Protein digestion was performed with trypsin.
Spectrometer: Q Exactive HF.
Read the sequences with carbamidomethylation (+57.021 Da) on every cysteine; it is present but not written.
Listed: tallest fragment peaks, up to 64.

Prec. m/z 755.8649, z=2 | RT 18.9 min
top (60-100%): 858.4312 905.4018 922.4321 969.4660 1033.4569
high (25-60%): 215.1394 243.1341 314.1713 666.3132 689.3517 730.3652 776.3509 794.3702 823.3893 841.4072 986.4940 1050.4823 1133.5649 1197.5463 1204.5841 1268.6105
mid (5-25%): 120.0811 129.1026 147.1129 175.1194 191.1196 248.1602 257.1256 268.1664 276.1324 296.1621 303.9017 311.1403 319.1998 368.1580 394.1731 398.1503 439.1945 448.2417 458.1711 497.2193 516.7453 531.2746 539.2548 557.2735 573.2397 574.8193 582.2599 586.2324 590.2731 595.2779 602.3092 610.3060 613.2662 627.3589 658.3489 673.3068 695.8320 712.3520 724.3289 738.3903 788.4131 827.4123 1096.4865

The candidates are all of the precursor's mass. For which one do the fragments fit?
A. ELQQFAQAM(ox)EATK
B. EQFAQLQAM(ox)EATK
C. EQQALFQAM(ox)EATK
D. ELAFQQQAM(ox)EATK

The answer is D. Matched b and y ions: 9 for A, 7 for B, 7 for C and 13 for D.

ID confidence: 99%
Peak identities:
ion	m/z
y1+	147.1129
y2+	248.1602
y3+	319.1998
y4+	448.2417
y5+	595.2779
y6+	666.3132
y7+	794.3702
y8+	922.4321
y9+	1050.4823
y10+	1197.5463
y11+	1268.6105
b2+	243.1341
b3+	314.1713
y1-H2O+	129.1026
y5-CH4SO+	531.2746
y7-H2O+	776.3509
y8-CH4SO+	858.4312
y8-NH3+	905.4018
y9-CH4SO+	986.4940
y9-NH3+	1033.4569
y9-H2O++	516.7453
y10-CH4SO+	1133.5649
y10-H2O++	590.2731
b3-H2O+	296.1621
b7-H2O+	827.4123
a2+	215.1394
internal QQ	257.1256
internal FQ	276.1324
immonium F	120.0811